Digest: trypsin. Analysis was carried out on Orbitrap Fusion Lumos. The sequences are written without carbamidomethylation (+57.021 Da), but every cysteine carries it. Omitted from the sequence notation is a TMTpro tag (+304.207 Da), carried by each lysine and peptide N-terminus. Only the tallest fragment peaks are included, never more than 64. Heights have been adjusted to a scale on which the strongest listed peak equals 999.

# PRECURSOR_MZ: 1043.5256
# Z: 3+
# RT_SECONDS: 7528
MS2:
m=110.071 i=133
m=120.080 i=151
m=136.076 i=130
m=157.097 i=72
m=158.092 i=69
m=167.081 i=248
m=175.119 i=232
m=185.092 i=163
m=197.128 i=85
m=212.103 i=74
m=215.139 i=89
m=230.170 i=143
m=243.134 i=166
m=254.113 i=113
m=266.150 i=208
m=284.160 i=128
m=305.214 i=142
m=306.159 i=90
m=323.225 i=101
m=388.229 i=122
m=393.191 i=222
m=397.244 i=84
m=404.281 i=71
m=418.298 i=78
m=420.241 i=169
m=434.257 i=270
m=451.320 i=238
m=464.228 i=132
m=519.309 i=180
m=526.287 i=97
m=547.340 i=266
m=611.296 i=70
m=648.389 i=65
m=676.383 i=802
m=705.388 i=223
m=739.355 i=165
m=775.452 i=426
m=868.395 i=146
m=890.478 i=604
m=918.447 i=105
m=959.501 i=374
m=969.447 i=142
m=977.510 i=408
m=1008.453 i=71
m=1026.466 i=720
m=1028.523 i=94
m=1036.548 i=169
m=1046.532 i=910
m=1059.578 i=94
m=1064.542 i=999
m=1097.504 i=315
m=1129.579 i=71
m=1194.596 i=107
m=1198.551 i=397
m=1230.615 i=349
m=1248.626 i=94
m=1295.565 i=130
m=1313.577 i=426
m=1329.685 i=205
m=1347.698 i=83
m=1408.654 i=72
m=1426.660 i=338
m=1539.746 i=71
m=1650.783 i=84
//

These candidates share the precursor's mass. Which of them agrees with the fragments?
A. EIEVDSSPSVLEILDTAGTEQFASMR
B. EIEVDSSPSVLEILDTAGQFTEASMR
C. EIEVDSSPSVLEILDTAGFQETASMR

Candidate A. Match counts for b and y ions: 23 for A, 20 for B and 20 for C.

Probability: 99%
Peak annotations: {"175.119": "y1", "306.159": "y2", "393.191": "y3", "464.228": "y4", "611.296": "y5", "739.355": "y6", "868.395": "y7", "969.447": "y8", "1026.466": "y9", "1097.504": "y10", "1198.551": "y11", "1313.577": "y12", "1426.660": "y13", "1539.746": "y14", "434.257": "b1", "547.340": "b2", "676.383": "b3", "775.452": "b4", "890.478": "b5", "977.510": "b6", "1064.542": "b7", "1248.626": "b9", "1347.698": "b10", "158.092": "y1-NH3", "1008.453": "y9-H2O", "1295.565": "y12-H2O", "1408.654": "y13-H2O", "1650.783": "y15-H2O", "959.501": "b6-H2O", "1046.532": "b7-H2O", "1230.615": "b9-H2O", "1329.685": "b10-H2O", "648.389": "a3", "1036.548": "a7", "157.097": "internal SP-CO", "167.081": "internal SP-H2O", "185.092": "internal SP", "215.139": "internal IE-CO", "243.134": "internal IE", "266.150": "internal PSV-H2O", "284.160": "internal PSV", "397.244": "internal PSVL", "526.287": "internal PSVLE", "120.080": "immonium F", "305.214": "tag ion"}